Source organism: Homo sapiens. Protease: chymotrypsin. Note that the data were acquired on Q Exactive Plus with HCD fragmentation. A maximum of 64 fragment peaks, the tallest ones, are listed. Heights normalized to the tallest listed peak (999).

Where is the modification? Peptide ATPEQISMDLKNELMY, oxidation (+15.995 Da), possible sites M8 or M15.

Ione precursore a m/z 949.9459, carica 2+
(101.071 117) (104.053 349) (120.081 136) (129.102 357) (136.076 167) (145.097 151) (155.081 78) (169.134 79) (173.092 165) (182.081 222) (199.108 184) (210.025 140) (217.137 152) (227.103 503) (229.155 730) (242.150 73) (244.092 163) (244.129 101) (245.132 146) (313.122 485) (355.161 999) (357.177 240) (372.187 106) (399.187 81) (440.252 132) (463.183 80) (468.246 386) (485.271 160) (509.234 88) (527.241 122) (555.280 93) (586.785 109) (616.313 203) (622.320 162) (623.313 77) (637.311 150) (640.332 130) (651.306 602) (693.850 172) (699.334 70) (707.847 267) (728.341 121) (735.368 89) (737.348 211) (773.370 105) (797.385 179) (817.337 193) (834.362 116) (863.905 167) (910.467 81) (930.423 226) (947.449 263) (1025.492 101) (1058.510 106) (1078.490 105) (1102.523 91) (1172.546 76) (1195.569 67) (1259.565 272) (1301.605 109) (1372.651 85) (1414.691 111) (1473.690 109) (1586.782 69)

It is M8, and not M15, that fits y2 at 313.122, b13++ at 737.348 and y6 at 797.385. It sits on M8: ATPEQISM[Oxidation]DLKNELMY.

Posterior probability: 99%
Interpreted peaks:
imm Q 101.071
imm M 104.053
imm Y 136.076
a2 145.097
b2-H2O 155.081
b2 173.092
y1 182.081
a3 242.150
y2 313.122
internal PEQ 355.161
internal NEL 357.177
internal KNE 372.187
b4 399.187
internal ISM[Oxidation]D 463.183
internal PEQI 468.246
internal LKNE 485.271
b5-H2O 509.234
b5 527.241
internal PEQIS 555.280
b6-H2O 622.320
b6 640.332
b13-H2O++ 728.341
b13++ 737.348
y6 797.385
y14++ 863.905
y7 910.467
y8 1025.492
y10-CH4SO 1195.569
y10 1259.565
y11 1372.651
b13 1473.690
b14 1586.782